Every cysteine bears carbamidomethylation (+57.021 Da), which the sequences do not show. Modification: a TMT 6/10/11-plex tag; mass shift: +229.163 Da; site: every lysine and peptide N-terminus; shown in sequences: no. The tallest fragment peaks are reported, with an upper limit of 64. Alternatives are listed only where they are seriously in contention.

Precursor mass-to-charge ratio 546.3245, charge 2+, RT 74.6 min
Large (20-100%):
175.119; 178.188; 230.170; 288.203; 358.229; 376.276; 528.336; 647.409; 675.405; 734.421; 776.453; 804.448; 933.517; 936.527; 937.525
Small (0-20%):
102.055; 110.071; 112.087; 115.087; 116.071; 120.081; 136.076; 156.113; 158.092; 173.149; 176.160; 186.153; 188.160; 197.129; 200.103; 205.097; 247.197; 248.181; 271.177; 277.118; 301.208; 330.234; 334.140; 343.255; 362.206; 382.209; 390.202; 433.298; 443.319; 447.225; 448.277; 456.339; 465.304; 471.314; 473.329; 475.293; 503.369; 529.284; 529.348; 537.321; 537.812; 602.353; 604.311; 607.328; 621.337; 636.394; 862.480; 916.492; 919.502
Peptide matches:
- QIGFEIR	0.99
Monoisotopic mass: 1090.6338 Da
Precursor error: +0.6 ppm
Share of listed intensity explained: 63%
Backbone bonds with an ion: 6 of 6
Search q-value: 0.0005
Observed mass: 1090.634 Da
Matched peaks: imm. E (102.055), imm. R-NH3 (112.087), imm. F (120.081), y1-NH3 (158.092), y1 (175.119), GF internal (205.097), cleaved tag (230.170), y2-NH3 (271.177), FE internal (277.118), y2 (288.203), a1 (330.234), GFE internal (334.140), b1 (358.229), FEI internal (390.202), a2 (443.319), IGFE internal (447.225), b2 (471.314), b3 (528.336), parent-H2O++ (537.321), parent-NH3++ (537.812), y5-NH3 (604.311), y5 (621.337), a4 (647.409), b4 (675.405), y6 (734.421), a5 (776.453), b5 (804.448)

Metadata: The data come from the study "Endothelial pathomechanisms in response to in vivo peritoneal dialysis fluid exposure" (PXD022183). Sample: Homo sapiens. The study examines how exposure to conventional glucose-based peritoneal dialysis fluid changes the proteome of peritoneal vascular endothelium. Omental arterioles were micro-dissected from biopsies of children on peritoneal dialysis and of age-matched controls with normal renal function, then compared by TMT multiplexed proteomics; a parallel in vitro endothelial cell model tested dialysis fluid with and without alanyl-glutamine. Micro-dissected arteriolar rings lysed in urea/thiourea/CHAPS buffer, FASP tryptic digestion, TMT 10-plex labelling, pooled, high-pH reverse-phase offline fractionation, low-pH nano-LC-MS/MS with data-dependent top-15 HCD on Orbitrap. Digest: trypsin. Fragmentation was carried out by HCD, with Q Exactive as the instrument.